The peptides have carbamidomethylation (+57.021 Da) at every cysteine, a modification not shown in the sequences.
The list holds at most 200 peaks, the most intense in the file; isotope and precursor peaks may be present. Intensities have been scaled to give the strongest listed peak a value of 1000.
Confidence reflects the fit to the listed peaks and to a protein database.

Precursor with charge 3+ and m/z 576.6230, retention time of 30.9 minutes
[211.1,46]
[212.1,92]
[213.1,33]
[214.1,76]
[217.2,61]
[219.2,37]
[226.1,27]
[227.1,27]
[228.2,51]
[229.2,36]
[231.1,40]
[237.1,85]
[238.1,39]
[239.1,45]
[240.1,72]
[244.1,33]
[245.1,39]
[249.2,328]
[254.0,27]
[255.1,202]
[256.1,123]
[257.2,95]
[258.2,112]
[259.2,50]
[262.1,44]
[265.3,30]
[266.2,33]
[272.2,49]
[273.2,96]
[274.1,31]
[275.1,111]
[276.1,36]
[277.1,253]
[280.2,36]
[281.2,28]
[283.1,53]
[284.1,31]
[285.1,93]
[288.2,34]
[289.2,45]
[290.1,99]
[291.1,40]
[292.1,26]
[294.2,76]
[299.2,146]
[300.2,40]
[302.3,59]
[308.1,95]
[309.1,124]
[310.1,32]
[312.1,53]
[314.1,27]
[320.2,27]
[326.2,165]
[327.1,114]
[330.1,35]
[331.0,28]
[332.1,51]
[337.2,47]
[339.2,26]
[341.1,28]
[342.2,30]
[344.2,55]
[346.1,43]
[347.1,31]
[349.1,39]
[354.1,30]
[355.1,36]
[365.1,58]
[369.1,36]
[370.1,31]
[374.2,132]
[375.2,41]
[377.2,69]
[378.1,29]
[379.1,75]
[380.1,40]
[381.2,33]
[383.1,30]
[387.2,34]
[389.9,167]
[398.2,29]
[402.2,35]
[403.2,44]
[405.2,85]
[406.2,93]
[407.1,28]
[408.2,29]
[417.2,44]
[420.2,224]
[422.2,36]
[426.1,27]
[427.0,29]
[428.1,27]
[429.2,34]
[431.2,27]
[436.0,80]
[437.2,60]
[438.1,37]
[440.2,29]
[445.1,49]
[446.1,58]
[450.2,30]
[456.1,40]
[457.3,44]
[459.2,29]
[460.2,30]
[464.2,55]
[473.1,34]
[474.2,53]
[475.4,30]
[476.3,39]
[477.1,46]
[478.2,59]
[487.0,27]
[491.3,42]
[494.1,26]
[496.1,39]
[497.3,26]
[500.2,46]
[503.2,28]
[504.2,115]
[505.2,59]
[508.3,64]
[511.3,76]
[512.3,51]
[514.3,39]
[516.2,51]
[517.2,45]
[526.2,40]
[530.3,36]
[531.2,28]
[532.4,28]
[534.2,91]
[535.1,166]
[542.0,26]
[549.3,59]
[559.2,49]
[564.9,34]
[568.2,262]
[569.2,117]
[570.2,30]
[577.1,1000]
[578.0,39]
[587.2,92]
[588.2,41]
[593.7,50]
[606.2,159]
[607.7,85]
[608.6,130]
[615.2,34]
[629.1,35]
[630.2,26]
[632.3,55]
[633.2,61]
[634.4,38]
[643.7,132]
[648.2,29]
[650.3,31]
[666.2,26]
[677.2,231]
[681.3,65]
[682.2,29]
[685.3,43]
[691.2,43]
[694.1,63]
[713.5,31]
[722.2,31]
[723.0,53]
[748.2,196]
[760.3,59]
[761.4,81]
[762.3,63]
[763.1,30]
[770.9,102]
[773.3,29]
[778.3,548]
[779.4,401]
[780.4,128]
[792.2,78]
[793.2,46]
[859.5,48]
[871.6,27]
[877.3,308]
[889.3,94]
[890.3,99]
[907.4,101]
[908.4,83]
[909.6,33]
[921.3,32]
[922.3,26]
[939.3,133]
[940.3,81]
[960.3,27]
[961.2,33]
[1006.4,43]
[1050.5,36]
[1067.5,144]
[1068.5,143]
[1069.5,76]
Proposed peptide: AVNGTAFCEPIGHVQK, firm, 99%
Mods: only the fixed ones; Bonds covered: 11 of 15; Protein match: Formate-dependent phosphoribosylglycinamide formyltransferase (purT, P39771); Residues: 203-218
Labelled peaks: 275.1 y2; 285.1 b3; 342.2 b4; 374.2 y3; 375.2 y3 13C; 389.9 y7^2; 511.3 y4; 514.3 b6; 534.2 y9^2; 568.2 y5; 569.2 y5 13C; 607.7 y10^2; 681.3 y6; 682.2 y6 13C; 694.1 y12^2; 778.3 y7; 907.4 y8; 1067.5 y9

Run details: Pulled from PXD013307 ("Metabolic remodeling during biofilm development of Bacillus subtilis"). organism=Bacillus subtilis subsp. subtilis NCIB 3610 = ATCC 6051 = DSM 10. Digestion enzyme: trypsin. Fragmentation method: HCD. Fragment tolerance: 0.5 m/z.